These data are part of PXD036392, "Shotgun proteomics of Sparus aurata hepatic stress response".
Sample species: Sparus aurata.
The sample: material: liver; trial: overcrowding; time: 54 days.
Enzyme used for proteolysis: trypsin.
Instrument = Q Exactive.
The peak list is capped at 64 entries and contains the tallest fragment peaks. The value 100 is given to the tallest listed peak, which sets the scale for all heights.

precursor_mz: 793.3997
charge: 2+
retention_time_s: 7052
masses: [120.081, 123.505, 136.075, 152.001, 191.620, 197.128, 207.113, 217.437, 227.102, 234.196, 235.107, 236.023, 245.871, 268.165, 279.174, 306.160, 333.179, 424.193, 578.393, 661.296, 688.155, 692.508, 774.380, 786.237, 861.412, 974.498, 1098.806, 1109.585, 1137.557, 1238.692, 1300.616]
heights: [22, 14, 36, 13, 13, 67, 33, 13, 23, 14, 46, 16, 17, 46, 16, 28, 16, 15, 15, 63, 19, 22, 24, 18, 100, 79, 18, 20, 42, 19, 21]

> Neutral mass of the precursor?
1584.785 Da = 2 × (m/z − 1.00728).

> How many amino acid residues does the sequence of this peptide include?
The peptide is 13 residues long.

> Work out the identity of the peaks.
306.16 -> y(2), 661.30 -> y(5), 774.38 -> y(6), 861.41 -> y(7), 974.50 -> y(8), 1137.56 -> y(9), 1300.62 -> y(10), 197.13 -> b(2)-H2O, 268.17 -> b(3)-H2O, 207.11 -> internal-AY-CO, 227.10 -> internal-PE, 235.11 -> internal-AY, 136.08 -> immonium Y

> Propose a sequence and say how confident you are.
LTAYYLSLPEEMR
P(correct): 99%

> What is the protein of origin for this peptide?
Asparagine synthetase [glutamine-hydrolyzing] (ASNS, A0A671WEI7), residues 425 to 437.